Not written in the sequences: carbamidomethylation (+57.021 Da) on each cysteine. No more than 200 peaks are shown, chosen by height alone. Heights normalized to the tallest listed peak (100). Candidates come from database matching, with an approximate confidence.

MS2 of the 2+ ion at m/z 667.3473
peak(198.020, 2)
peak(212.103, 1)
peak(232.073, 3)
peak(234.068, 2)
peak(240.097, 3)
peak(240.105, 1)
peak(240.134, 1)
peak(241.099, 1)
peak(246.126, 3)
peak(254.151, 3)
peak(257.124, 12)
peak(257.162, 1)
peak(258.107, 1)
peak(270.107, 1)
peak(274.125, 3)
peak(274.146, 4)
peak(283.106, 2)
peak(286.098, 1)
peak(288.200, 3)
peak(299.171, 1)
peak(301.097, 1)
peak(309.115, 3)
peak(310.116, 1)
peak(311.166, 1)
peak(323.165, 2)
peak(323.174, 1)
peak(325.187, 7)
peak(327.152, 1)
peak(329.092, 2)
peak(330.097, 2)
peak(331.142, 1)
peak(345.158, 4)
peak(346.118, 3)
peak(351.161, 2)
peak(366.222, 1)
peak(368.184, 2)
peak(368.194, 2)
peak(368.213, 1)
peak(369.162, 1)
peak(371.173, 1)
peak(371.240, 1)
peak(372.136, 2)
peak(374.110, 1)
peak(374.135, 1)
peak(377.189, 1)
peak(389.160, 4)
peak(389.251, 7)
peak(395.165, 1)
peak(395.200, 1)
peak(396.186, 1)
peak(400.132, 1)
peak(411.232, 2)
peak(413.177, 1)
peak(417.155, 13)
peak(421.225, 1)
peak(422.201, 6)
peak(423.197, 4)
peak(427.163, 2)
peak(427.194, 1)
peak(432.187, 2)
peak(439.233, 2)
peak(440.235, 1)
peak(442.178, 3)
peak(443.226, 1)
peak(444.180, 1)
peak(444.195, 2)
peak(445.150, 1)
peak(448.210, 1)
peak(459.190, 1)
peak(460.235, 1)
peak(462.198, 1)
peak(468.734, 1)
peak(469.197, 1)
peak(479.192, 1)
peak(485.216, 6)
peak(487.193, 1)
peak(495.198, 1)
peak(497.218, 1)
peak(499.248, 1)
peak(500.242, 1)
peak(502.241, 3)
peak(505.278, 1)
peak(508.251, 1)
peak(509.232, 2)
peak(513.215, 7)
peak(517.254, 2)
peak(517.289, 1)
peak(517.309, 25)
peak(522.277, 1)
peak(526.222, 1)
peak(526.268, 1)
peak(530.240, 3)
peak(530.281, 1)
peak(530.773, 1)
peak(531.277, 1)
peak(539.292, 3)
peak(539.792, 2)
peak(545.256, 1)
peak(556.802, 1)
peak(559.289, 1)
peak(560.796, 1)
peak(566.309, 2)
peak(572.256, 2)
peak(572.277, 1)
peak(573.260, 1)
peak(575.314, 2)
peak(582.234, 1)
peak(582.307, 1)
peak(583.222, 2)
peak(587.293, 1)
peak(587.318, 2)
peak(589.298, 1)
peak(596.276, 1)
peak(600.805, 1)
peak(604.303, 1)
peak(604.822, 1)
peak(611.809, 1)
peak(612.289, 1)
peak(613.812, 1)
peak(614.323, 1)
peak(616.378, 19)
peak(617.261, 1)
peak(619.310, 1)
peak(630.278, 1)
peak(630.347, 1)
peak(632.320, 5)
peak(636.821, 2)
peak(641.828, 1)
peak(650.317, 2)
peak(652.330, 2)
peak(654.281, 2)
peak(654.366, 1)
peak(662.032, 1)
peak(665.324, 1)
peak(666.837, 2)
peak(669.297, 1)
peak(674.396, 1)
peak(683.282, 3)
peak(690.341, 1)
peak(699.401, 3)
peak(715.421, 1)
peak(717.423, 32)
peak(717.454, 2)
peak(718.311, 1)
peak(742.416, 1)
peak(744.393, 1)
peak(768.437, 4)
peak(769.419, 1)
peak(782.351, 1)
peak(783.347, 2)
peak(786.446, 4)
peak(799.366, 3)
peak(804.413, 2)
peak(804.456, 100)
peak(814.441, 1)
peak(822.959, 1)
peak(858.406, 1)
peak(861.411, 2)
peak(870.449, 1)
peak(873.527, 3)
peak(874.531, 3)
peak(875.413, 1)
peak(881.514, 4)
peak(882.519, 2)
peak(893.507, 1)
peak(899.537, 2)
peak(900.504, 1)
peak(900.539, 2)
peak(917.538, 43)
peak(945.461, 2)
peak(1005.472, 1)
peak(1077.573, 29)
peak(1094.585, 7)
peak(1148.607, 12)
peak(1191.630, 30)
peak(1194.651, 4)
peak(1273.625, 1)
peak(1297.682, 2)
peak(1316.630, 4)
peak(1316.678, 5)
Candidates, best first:
1) ANACLSTVQTLR (very strong, 99%)
Chemical formula: C54H96N18O19S; Precursor error: -1.5 ppm; Matched intensity: 55%; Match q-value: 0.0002; Protein: 6,7-dimethyl-8-ribityllumazine synthase 1 (ribH1, Q9A9S4); Residues: 134-145; Taxon: Caulobacter vibrioides; Precursor neutral mass: 1332.680 Da
Marked peaks:
804.456  y7
917.538  y8
717.423  y6
1077.573  y9
517.309  y4
616.378  y5
417.155  b4
257.124  b3
1148.607  y10
389.251  y3
513.215  b5-17
345.158  int. ACL
389.160  a4
786.446  y7-18
346.118  int. NAC
232.073  int. AC
502.241  a5
288.200  y2
240.097  b3-17
530.240  b5
539.292  y9(2+)
899.537  y8-18
539.792  y9(2+) M+1
900.539  y8-18 M+1
530.281  y9-18(2+)
718.311  b7
462.198  int. CLST
371.240  y3-18
530.773  y9-17(2+)
531.277  y9-17(2+) M+1
400.132  b4-17
241.099  b3-17 M+1

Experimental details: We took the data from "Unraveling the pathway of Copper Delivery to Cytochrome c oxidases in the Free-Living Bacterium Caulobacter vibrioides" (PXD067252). Derived from Caulobacter vibrioides NA1000. Experimental condition: strain: NA1000; material: whole cells. The proteins were cleaved with trypsin. Acquisition instrument: timsTOF Pro.